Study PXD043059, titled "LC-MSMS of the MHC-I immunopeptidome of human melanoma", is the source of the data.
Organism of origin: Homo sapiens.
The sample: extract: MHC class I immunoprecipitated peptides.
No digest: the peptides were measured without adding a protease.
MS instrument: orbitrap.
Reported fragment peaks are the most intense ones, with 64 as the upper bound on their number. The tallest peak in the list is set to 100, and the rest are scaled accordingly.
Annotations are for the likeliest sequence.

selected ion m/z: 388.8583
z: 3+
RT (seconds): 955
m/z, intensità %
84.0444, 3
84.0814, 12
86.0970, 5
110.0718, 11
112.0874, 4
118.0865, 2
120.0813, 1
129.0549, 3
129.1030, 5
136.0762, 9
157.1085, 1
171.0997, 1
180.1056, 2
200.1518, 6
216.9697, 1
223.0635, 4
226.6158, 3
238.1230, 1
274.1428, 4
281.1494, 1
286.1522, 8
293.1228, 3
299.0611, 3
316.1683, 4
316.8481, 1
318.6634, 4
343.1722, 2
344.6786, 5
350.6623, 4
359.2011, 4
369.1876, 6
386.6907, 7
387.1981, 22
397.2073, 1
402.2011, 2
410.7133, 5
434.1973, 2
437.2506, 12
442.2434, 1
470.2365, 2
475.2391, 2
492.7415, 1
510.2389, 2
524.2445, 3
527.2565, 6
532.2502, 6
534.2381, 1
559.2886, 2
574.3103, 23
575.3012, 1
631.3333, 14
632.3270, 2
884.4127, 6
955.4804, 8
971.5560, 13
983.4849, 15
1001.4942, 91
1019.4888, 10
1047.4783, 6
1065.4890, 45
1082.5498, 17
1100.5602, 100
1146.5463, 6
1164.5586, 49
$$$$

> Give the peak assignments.
y1+ = 118.0865; y2+ = 281.1494; y3+ = 437.2506; y4+ = 574.3103; y5+ = 631.3333; y5++ = 316.1683; b2+ = 286.1522; b3+ = 387.1981; b4+ = 534.2381; b7+ = 884.4127; b8+ = 1047.4783; b8++ = 524.2445; b3-H2O+ = 369.1876; b4-CH4SO+ = 470.2365; b5-CH4SO+ = 527.2565; b7-NH3++ = 434.1973; b8-CH4SO+ = 983.4849; a3+ = 359.2011; a8+ = 1019.4888; precursor+ = 1164.5586; imm. E-H2O = 84.0444; imm. H = 110.0718; imm. R-NH3 = 112.0874; imm. Y = 136.0762

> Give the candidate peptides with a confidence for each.
RETM(ox)GHRYV (99%)

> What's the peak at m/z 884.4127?
m/z 884.4127 is b7+: the first 7 residues (RETMGHR), charge 1+.

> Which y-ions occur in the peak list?
y1, y2, y3, y4 and y5.

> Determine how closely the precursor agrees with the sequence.
The theoretical value, m/z 388.8575, yields a relative error of +2.1 ppm.